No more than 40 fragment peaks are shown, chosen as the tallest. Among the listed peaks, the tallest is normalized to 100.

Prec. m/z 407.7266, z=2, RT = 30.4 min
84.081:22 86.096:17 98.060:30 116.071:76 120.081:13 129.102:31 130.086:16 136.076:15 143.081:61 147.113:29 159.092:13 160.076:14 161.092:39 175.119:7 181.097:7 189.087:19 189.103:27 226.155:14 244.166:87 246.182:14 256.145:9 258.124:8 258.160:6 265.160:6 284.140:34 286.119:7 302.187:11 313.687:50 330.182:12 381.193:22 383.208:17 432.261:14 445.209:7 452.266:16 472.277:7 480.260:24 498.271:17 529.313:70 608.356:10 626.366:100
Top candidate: STPPWVK
How sure: 99%
Molecular formula: C39H59N9O10 | Monoisotopic mass: 813.4385 Da | Intensity explained: 49% | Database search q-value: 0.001 | Protein: Uncharacterized protein (KIW84_061605, A0A9D4W4R7) | Position in protein: 249-255 | Neutral mass: 813.439 Da | Order not shown by the fragments: S1-T2
Annotation: 147.113 y1+, 246.182 y2+, 432.261 y3+, 529.313 y4+, 265.160 y4++, 626.366 y5+, 313.687 y5++, 189.087 b2+, 129.102 y1-H2O+, 130.086 y1-NH3+, 161.092 a2+, 381.193 int(PPW), 383.208 int(PWV), 480.260 int(PPWV), 84.081 immonium K-NH3, 159.092 immonium W

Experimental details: In terms of species, the sample is from Lathyrus oleraceus. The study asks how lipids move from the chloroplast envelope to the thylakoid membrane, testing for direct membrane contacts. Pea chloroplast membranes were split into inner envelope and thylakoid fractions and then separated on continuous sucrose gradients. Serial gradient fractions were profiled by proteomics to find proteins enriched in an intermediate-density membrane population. Experimental condition: material: chloroplast membrane fraction; extract: sucrose gradient membrane fraction, in-gel tryptic digest. The sample was digested using trypsin. Instrument = Orbitrap Eclipse.